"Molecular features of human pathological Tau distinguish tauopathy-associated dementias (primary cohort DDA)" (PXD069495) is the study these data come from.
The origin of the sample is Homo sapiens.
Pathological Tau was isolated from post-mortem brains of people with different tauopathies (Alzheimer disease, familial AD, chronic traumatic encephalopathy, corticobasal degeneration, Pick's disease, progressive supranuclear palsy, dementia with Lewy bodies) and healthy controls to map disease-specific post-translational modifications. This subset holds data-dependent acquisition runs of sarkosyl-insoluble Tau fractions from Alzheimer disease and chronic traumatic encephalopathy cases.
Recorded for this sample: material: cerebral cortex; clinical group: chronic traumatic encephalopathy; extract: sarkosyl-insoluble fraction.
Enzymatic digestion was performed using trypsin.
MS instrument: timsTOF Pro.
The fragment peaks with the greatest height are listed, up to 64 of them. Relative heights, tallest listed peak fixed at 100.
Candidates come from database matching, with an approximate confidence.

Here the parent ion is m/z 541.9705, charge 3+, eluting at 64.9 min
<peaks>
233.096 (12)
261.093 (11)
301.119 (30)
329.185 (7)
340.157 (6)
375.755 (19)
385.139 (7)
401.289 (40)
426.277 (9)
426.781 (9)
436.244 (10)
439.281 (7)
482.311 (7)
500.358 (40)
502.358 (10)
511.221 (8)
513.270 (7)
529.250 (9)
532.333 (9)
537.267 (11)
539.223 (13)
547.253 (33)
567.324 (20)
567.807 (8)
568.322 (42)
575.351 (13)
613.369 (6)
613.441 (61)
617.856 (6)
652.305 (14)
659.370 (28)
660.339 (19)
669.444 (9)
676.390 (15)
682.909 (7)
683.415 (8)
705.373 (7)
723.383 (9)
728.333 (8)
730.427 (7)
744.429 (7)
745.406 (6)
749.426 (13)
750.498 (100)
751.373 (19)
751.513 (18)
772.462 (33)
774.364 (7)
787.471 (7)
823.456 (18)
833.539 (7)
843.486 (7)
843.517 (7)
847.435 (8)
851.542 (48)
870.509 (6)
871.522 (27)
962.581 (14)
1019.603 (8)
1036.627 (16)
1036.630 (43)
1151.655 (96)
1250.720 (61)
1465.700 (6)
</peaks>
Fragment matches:
401.289  y3 +LIR
500.358  y4 +V
613.441  y5 +L
750.498  y6 +H
375.755  y6^2
851.542  y7 +T
426.277  y7^2
1036.627  y9 +GQ
1151.655  y10 +D
1250.720  y11 +V
261.093  b2 +EM
833.539  y7-H2O
962.581  y8-NH3
1019.603  y9-NH3
567.324  y10-H2O^2
567.807  y10-NH3^2
660.339  b12-NH3^2
233.096  a2
426.781  y7^2 iso1
Best candidate: EMLVDGQTHLVLIR
Chance of being right: 0.99
PTMs: none
Monoisotopic mass: 1622.8814 Da
Precursor mass error: +5.1 ppm
Protein match: Arf-GAP with GTPase, ANK repeat and PH domain-containing protein 2 (AGAP2, Q99490)
Residues: 445-458
Taxon: Homo sapiens
Precursor neutral mass: 1622.890 Da
Order not fixed by the main ion series: E1-M2, G6-Q7, L12-R14